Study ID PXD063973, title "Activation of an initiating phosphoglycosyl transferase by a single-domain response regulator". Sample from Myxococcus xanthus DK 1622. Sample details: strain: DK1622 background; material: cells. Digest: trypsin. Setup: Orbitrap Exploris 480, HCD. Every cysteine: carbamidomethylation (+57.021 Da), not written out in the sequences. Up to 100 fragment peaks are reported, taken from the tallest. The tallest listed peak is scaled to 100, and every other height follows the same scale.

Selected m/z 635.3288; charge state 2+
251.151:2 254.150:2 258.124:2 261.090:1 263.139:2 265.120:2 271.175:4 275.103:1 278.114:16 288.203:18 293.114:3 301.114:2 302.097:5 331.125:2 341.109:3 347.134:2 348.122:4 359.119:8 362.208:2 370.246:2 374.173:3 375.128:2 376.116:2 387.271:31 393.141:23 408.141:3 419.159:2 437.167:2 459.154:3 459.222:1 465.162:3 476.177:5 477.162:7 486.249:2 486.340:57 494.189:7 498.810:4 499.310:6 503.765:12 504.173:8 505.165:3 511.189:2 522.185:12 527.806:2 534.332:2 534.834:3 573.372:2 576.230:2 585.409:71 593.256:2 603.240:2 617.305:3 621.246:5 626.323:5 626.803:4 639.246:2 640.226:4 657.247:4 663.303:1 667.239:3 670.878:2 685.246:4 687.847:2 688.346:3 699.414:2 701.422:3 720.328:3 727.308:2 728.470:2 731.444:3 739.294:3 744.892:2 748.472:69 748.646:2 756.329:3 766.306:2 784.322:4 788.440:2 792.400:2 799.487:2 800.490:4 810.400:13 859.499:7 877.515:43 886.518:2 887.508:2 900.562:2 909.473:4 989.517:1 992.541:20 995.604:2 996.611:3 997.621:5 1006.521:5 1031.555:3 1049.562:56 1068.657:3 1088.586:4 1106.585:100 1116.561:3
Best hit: YGGDEYVVVLR
Confidence: very strong
PTMs: none
Calculated mass: 1268.6401 Da
Source protein: diguanylate cyclase (MXAN_4463, Q1D3Y9)
Residues: 355-365
Protein's organism: Myxococcus xanthus
Fragment annotation:
* 288.203 = y2
* 387.271 = y3
* 486.340 = y4
* 585.409 = y5
* 748.472 = y6
* 877.515 = y7
* 992.541 = y8
* 1049.562 = y9
* 1106.585 = y10
* 278.114 = b3
* 393.141 = b4
* 522.185 = b5
* 685.246 = b6
* 784.322 = b7
* 271.175 = y2-NH3
* 370.246 = y3-NH3
* 731.444 = y6-NH3
* 859.499 = y7-H2O
* 1031.555 = y9-H2O
* 375.128 = b4-H2O
* 504.173 = b5-H2O
* 667.239 = b6-H2O
* 766.306 = b7-H2O
* 494.189 = a5
* 626.323 = precursor-H2O^2
* 263.139 = internal-YV
* 265.120 = internal-EY-CO
* 275.103 = internal-EY-H2O
* 293.114 = internal-EY
* 302.097 = internal-GDE
* 359.119 = internal-GGDE
* 362.208 = internal-YVV
* 408.141 = internal-DEY
* 465.162 = internal-GDEY